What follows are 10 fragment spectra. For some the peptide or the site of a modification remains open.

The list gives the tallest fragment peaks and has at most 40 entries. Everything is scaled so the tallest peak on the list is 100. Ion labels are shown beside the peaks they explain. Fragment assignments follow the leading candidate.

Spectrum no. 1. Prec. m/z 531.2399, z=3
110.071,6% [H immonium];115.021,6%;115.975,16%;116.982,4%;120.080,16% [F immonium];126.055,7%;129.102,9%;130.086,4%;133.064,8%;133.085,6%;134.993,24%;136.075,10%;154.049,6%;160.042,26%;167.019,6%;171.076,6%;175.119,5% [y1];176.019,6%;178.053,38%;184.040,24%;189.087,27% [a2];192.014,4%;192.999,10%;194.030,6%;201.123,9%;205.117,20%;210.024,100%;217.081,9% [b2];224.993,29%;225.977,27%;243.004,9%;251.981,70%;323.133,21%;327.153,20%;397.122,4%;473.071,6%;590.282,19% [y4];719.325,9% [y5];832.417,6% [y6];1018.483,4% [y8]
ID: SEEDLDALEHMFR
Confidence in the match: 90%
Chemical formula: C67H102N18O25S
Error: -0.3 ppm
Share of listed intensity explained: 16%
From protein: Caspase-14 (CASP14, P31944)
Neutral mass: 1590.698 Da
Residues the ladder does not order: S1-E2, E3-L5, D6-A7, H10-F12

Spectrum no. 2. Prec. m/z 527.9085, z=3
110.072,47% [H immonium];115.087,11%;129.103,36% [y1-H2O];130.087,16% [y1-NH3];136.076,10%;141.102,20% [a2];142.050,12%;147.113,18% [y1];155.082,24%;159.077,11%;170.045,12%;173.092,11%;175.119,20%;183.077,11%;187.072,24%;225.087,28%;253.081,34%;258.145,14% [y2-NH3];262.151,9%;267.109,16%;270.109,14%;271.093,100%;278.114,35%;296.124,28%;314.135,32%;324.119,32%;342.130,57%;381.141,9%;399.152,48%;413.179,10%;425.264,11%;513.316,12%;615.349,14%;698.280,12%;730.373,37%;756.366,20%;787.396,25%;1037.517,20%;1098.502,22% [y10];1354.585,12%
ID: APGSGNPC[Carbamidomethyl]HEASAAQK
Confidence in the match: 60%
Neutral mass: 1580.704 Da

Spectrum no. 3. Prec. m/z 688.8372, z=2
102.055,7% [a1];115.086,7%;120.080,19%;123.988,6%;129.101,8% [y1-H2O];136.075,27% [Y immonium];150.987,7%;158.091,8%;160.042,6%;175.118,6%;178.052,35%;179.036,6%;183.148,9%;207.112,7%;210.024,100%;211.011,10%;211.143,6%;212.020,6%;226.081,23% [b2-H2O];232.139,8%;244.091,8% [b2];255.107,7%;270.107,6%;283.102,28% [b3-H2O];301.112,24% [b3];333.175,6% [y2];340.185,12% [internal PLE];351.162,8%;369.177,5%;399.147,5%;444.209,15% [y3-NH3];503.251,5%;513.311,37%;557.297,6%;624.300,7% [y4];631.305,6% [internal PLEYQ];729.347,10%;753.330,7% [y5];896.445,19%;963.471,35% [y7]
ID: ENGLPLEYQE[Carbamidomethyl]K
Confidence in the match: 75%
Neutral mass: 1375.660 Da

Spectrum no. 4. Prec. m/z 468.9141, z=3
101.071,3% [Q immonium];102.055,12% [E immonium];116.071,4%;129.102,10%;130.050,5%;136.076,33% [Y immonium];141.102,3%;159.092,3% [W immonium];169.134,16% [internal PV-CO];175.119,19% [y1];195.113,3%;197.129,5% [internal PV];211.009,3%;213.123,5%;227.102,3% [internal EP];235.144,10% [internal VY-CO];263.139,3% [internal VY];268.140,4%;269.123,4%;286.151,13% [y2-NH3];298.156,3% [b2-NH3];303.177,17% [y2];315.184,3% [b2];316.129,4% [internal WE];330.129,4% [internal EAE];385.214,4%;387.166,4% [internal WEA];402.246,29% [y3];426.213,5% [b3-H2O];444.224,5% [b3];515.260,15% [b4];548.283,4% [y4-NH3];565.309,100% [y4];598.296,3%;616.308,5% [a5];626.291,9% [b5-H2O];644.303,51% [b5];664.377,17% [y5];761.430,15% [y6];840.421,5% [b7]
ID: KWEAEPVYVQR
Confidence in the match: 99%
Chemical formula: C65H97N17O18
Error: +0.5 ppm
Share of listed intensity explained: 90%
From protein: Zinc-alpha-2-glycoprotein (AZGP1, P25311)
Neutral mass: 1403.720 Da
Residues the ladder does not order: K1-W2

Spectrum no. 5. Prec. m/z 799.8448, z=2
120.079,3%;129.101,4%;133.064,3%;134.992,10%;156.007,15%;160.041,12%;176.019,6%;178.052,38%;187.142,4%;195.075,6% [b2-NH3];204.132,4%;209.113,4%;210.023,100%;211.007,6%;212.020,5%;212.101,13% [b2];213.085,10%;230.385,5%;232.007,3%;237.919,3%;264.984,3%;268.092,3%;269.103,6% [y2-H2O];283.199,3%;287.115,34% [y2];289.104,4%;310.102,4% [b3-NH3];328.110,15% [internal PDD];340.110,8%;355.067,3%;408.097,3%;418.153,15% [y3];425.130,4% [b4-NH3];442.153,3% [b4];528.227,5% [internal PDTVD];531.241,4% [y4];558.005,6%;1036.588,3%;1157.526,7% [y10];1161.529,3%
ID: NPDDPDTVDVIMHM
Confidence in the match: 90%
Chemical formula: C66H103N17O25S2
Error: -0.1 ppm
Share of listed intensity explained: 30%
From protein: Filaggrin-2 (FLG2, Q5D862)
Neutral mass: 1597.675 Da
Residues the ladder does not order: N1-P2, P5-V10, H13-M14

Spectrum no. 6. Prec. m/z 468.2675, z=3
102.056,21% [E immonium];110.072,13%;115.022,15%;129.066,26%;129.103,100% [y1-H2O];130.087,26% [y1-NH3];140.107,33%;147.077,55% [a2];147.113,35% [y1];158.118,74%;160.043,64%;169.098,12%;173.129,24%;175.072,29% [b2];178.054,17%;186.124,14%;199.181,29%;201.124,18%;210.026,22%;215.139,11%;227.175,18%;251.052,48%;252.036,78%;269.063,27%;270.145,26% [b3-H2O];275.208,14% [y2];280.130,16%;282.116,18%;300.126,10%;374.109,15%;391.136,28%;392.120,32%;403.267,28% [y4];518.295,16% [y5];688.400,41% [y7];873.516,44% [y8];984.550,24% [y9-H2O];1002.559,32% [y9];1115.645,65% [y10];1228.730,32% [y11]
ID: SSLLEK[Carbamidomethyl]GLDGAKK
Confidence in the match: 70%
Neutral mass: 1401.781 Da

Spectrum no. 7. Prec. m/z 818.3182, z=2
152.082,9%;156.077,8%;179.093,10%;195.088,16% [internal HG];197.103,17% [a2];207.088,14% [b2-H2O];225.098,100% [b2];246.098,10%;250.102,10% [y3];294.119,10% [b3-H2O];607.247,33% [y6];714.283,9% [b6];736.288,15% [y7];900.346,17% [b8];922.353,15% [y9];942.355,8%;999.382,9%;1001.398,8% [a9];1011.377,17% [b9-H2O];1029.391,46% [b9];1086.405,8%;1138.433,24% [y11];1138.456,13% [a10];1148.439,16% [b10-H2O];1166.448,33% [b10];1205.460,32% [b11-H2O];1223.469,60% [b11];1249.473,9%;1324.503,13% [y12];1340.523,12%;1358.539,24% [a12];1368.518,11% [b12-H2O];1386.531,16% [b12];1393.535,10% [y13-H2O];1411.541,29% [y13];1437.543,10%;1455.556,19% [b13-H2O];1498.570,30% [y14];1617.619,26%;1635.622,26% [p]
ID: HSSWSEGEEHGYSSG
Confidence in the match: 99%
Chemical formula: C68H90N20O28
Error: -0.9 ppm
Share of listed intensity explained: 85%
From protein: Filaggrin-2 (FLG2, Q5D862)
Neutral mass: 1634.622 Da
Residues the ladder does not order: S5-E6, G7-E8, S13-G15

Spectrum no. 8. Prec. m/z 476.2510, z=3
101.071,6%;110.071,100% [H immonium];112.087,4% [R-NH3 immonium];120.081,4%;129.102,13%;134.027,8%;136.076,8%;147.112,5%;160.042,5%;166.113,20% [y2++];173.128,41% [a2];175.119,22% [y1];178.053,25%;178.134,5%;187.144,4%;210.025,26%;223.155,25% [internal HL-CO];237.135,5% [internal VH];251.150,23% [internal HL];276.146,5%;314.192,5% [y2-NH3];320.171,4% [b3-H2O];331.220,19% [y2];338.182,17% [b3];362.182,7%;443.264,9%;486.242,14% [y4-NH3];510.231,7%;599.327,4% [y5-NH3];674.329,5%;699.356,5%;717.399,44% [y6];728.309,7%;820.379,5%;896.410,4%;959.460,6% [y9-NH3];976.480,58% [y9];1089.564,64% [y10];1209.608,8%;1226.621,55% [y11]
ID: TVHLGSDTLGDRR
Confidence in the match: 99%
Chemical formula: C58H99N21O21
Error: -0.9 ppm
Share of listed intensity explained: 76%
From protein: Kallikrein-7 (KLK7, P49862)
Neutral mass: 1425.731 Da
Residues the ladder does not order: T1-V2, G5-D7, T8-D11

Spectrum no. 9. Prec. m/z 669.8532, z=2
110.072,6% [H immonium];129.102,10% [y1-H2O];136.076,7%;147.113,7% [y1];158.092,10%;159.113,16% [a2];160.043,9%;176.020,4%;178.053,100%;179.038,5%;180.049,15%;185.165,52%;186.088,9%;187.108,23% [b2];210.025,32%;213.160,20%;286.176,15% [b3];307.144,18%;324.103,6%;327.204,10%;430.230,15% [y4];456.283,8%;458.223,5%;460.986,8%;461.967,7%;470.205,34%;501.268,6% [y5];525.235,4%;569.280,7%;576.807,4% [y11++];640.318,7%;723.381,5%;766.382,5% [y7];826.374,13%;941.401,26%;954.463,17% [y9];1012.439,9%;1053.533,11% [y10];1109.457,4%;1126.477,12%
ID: SVVVTSHQAPGEK
Confidence in the match: 99%
Chemical formula: C57H95N17O20
Error: -1.6 ppm
Share of listed intensity explained: 23%
From protein: Zinc-alpha-2-glycoprotein (AZGP1, P25311)
Neutral mass: 1337.692 Da
Residues the ladder does not order: S1-V2, T5-S6, H7-Q8, P10-E12

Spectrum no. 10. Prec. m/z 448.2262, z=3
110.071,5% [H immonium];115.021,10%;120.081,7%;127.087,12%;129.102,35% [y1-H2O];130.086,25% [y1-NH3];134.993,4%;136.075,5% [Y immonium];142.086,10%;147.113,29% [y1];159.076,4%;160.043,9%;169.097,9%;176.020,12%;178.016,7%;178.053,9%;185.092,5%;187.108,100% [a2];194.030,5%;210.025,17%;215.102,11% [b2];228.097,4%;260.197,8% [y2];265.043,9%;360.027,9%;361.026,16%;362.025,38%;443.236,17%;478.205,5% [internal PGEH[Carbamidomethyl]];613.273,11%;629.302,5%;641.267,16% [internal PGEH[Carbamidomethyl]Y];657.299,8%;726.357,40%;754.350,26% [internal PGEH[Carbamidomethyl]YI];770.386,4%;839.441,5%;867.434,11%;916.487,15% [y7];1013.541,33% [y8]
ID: DVDPGEH[Carbamidomethyl]YILK
Confidence in the match: 55%
Alternative assignments: DVDPGE[Carbamidomethyl]HYILK (confidence 15%)
Positional isomers that this scan does not fully resolve.
Neutral mass: 1341.657 Da

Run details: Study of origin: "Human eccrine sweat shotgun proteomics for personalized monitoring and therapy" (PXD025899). In terms of species, the sample is from Homo sapiens. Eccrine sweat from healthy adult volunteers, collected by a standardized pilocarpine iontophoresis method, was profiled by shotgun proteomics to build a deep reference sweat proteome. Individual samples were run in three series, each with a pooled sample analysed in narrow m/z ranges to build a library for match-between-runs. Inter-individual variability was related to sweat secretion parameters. enzyme=trypsin. Instrument | Q Exactive Plus. Charge deconvolution was applied to those fragments whose charge was readable.